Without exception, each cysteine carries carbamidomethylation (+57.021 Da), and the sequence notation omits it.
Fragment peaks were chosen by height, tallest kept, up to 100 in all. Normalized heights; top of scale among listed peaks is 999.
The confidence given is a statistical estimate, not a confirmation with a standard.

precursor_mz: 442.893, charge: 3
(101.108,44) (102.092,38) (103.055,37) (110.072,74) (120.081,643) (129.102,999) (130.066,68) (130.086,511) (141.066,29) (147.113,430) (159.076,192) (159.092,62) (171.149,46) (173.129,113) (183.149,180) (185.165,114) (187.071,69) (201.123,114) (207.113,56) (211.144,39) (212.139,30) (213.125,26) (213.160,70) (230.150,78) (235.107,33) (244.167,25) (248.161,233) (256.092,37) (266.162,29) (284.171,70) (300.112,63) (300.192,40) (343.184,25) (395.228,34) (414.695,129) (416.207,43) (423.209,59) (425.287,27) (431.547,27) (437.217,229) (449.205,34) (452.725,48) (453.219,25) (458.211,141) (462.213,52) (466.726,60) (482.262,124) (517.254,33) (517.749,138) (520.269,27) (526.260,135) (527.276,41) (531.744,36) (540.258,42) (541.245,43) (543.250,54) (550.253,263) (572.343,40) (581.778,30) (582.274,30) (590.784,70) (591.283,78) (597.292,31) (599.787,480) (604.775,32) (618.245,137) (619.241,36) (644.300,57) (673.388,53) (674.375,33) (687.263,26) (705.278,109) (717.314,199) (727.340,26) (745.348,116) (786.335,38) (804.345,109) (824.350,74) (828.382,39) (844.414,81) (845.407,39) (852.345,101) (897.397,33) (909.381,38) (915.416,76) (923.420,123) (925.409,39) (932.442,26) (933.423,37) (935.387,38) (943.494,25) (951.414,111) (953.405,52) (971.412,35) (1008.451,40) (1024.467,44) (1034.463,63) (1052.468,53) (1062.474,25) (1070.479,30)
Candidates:
1) KVCRWDSFTK: 99%
Mods: only the fixed ones
Molecular formula: C59H91N17O16S
Matched intensity: 58%
Backbone bonds with an ion: 7 of 9
Neutral mass: 1325.657 Da
Residues whose order the peaks leave open: C3-W5
Assigned peaks: 129.102 is y1-H2O, 120.081 is Imm-F, 130.086 is y1-NH3, 599.787 is y9²⁺, 147.113 is y1, 550.253 is y8²⁺, 248.161 is y2, 437.217 is prec-NH3³⁺, 458.211 is b7-NH3²⁺, 618.245 is internal CRWD, 414.695 is b6-NH3²⁺, 482.262 is y4, 591.283 is b9²⁺ 13C, 230.150 is y2-H2O, 915.416 is b7-NH3, 590.784 is b9²⁺, 159.092 is Imm-W, 466.726 is b7²⁺, 423.209 is b6²⁺, 207.113 is internal SF-CO, 101.108 is a1, 541.245 is y8-H2O²⁺, 416.207 is internal VCR, 540.258 is b8²⁺, 527.276 is b4-NH3, 828.382 is b6-NH3, 845.407 is b6, 211.144 is b2-NH3, 531.744 is b8-NH3²⁺, 395.228 is y3, 235.107 is internal SF, 597.292 is y5, 582.274 is b9-NH3²⁺, 581.778 is b9-H2O²⁺, 932.442 is b7, 1062.474 is b8-NH3

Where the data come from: Species sampled: Homo sapiens. Conditions of this sample: method: Q Exactive, LC-MS/MS. Digestion enzyme: trypsin. How were the ions fragmented? By HCD.